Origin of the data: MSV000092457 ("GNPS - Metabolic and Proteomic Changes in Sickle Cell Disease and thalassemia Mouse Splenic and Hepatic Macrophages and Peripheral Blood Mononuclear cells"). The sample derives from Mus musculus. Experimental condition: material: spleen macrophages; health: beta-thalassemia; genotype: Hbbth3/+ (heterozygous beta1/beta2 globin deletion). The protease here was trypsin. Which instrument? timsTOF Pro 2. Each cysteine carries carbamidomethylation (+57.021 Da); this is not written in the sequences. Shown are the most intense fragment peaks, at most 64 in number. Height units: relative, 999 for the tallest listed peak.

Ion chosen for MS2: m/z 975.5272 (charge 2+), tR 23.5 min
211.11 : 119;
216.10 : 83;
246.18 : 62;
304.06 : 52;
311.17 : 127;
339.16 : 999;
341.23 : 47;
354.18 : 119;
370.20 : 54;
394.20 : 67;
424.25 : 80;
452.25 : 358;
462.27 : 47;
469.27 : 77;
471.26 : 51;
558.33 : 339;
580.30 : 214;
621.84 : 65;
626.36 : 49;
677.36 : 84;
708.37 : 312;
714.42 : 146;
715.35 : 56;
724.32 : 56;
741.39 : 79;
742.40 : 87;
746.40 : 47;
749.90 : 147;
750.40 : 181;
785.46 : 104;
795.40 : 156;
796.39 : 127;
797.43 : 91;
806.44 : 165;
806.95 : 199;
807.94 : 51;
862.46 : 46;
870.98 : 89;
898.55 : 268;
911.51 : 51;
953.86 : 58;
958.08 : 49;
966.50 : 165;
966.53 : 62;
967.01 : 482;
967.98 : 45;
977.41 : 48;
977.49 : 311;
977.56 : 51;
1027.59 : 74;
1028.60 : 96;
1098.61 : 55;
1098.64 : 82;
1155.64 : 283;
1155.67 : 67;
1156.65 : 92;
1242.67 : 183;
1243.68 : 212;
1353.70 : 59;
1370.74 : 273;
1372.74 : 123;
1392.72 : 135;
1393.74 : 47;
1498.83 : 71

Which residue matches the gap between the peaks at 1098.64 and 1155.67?
With a residue mass of 57.02, glycine (G) matches the gap of 57.03.

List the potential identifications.
[-17.0265]-QVQLQQSGAELVKPGASVK
Posterior probability: 99%

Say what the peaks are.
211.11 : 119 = b2;
216.10 : 83 = internal-QS;
246.18 : 62 = y2;
304.06 : 52 = unassigned;
311.17 : 127 = a3;
339.16 : 999 = b3;
341.23 : 47 = unassigned;
354.18 : 119 = unassigned;
370.20 : 54 = internal-QLQ;
394.20 : 67 = unassigned;
424.25 : 80 = unassigned;
452.25 : 358 = b4;
462.27 : 47 = unassigned;
469.27 : 77 = internal-VQLQ;
471.26 : 51 = unassigned;
558.33 : 339 = y6;
580.30 : 214 = b5;
621.84 : 65 = y13++;
626.36 : 49 = unassigned;
677.36 : 84 = y14-NH3++;
708.37 : 312 = b6;
714.42 : 146 = unassigned;
715.35 : 56 = unassigned;
724.32 : 56 = unassigned;
741.39 : 79 = y15-NH3++;
742.40 : 87 = unassigned;
746.40 : 47 = unassigned;
749.90 : 147 = y15++;
750.40 : 181 = y15++ 13C;
785.46 : 104 = unassigned;
795.40 : 156 = b7;
796.39 : 127 = unassigned;
797.43 : 91 = unassigned;
806.44 : 165 = y16++;
806.95 : 199 = unassigned;
807.94 : 51 = unassigned;
862.46 : 46 = unassigned;
870.98 : 89 = unassigned;
898.55 : 268 = unassigned;
911.51 : 51 = y18-NH3++;
953.86 : 58 = unassigned;
958.08 : 49 = unassigned;
966.50 : 165 = unassigned;
966.53 : 62 = parent-H2O++;
967.01 : 482 = parent-NH3++;
967.98 : 45 = unassigned;
977.41 : 48 = unassigned;
977.49 : 311 = unassigned;
977.56 : 51 = unassigned;
1027.59 : 74 = y10;
1028.60 : 96 = unassigned;
1098.61 : 55 = unassigned;
1098.64 : 82 = y11;
1155.64 : 283 = unassigned;
1155.67 : 67 = y12;
1156.65 : 92 = unassigned;
1242.67 : 183 = y13;
1243.68 : 212 = y13 13C;
1353.70 : 59 = y14-NH3;
1370.74 : 273 = y14;
1372.74 : 123 = unassigned;
1392.72 : 135 = b13;
1393.74 : 47 = unassigned;
1498.83 : 71 = y15

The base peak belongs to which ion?
The ion b3 accounts for m/z 339.16: the first 3 residues (QVQ), charge 1+.

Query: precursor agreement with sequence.
The calculated value is m/z 975.5364, and the resulting error is -9.4 ppm.